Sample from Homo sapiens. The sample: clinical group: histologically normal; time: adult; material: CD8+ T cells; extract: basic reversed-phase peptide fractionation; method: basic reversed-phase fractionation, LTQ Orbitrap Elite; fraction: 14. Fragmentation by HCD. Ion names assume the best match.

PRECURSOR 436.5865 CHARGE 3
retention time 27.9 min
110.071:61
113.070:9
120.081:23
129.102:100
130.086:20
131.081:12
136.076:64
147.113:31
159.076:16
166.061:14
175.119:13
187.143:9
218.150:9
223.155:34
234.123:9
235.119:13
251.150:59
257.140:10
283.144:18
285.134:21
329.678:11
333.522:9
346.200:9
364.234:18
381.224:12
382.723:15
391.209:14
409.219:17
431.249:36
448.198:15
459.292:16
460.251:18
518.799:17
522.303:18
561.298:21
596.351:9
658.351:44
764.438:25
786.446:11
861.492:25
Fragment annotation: 110.071 [immonium H]; 129.102 [y1-18]; 130.086 [y1-17]; 131.081 [a2]; 147.113 [y1]; 159.076 [b2]; 329.678 [y6(2+)]; 346.200 [y9(3+)]; 364.234 [internal LHL]; 381.224 [a4]; 391.209 [b4-18]; 409.219 [b4]; 460.251 [y4]; 518.799 [y9(2+)]; 522.303 [b5]; 561.298 [y5]; 658.351 [y6]; 786.446 [y7]
Call: GTLHLKPTANQK
Conf.: very strong
PTMs: none; Monoisotopic mass: 1306.7357 Da; Error: +1.5 ppm; Backbone bonds with an ion: 8 of 11; Protein match: Nuclear pore complex protein Nup50 (NUP50, Q9UKX7); Taxon: Homo sapiens; Precursor neutral mass: 1306.738 Da